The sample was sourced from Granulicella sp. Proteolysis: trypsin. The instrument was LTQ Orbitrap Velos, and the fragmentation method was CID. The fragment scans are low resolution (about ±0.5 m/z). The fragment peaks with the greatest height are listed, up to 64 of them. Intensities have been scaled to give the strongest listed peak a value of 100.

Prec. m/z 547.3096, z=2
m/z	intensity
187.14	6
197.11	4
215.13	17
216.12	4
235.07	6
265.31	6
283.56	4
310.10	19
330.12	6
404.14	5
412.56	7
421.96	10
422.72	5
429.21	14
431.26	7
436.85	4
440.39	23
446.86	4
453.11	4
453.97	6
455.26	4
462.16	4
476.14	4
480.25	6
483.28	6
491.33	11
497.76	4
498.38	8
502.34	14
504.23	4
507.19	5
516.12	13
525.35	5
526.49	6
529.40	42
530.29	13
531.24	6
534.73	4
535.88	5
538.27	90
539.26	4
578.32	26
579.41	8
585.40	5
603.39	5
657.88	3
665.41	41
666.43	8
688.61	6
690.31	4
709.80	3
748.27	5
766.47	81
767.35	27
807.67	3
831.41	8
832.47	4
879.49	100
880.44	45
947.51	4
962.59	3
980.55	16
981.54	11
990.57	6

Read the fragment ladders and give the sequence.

The neutral mass calculated from the precursor m/z 547.3096 and charge 2+ is 1092.605 Da.

y series, read from the C-terminus, beginning at water plus a proton (19.018):
y(n) 404.14: +385.12 = a stretch that the mass alone does not identify
y(n) 491.33: +87.19 = S
y(n) 578.32: +86.99 = S
y(n) 665.41: +87.09 = S
y(n) 766.47: +101.06 = T
y(n) 879.49: +113.02 = L/I
y(n) 980.55: +101.06 = T
Mass difference, last y ion to MH+: 113.06 = L/I

b ladder, read from the N-terminal end, beginning with a proton (1.007):
b2 215.13: +214.12 = possibly D + V, or L/I + T
b4 429.21: +214.08 = possibly D + V, or L/I + T
b6 603.39: +174.18 = possibly A + C, or S + S
b7 690.31: +86.92 = S
b(n) 947.51: +257.20 = possibly A + W, or E + K/Q, or R + T
Between the last b ion and the whole peptide (MH+ - H2O): 128.09 = K/Q

Combined: LTLTSSS{257.20}(K/Q). These steps give only the mass of each gap. Read L as L or I.

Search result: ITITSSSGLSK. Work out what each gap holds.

- GLS: calculated 257.138, observed 257.20
Calculated mass 1092.603 Da; observed 1092.605 Da.

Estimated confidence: secure
Fragment assignments:
- a2, 187.14
- b2-H2O, 197.11
- b2, 215.13
- b3-H2O, 310.10
- y3-NH3, 330.12
- y4, 404.14
- b4, 429.21
- y9 2+, 440.39
- y5, 491.33
- b5-H2O, 498.38
- precursor-H2O 2+, 538.27
- y6, 578.32
- y6 13C, 579.41
- b6-H2O, 585.40
- b6, 603.39
- y7, 665.41
- y7 13C, 666.43
- b7, 690.31
- y8, 766.47
- y8 13C, 767.35
- y9, 879.49
- y9 13C, 880.44
- b10, 947.51
- y10-H2O, 962.59
- y10, 980.55
- y10 13C, 981.54